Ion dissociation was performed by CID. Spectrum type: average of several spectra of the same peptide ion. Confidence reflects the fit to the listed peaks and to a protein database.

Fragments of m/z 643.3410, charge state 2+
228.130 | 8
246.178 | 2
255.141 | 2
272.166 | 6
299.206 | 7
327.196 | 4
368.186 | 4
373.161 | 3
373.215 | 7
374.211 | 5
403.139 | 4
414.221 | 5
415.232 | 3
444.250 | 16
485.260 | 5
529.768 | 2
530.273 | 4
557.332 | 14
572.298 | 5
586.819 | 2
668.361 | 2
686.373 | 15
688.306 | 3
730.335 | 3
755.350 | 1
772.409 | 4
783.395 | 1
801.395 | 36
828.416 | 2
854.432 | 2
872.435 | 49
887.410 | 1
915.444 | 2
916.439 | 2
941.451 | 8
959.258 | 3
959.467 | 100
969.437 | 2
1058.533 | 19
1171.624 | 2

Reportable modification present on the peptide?
No modification to report.

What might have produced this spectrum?
1) GGLVSADELATPR (confident, 99%)

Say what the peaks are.
272.166 y2; 373.215 y3; 444.250 y4; 557.332 y5; 686.373 y6; 801.395 y7; 872.435 y8; 959.467 y9; 1058.533 y10; 529.768 y10^2; 1171.624 y11; 228.130 b3; 327.196 b4; 414.221 b5; 485.260 b6; 255.141 y2-NH3; 668.361 y6-H2O; 783.395 y7-H2O; 854.432 y8-H2O; 941.451 y9-H2O; 299.206 a4; 373.161 internal-VSAD; 403.139 internal-SADE; 415.232 b5 isotope

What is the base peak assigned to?
Assignment for m/z 959.467: y9, i.e. the last 9 residues (SADELATPR), charge 1+.

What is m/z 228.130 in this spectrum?
At m/z 228.130 the ion is b3, which denotes the first 3 residues (GGL), charge 1+.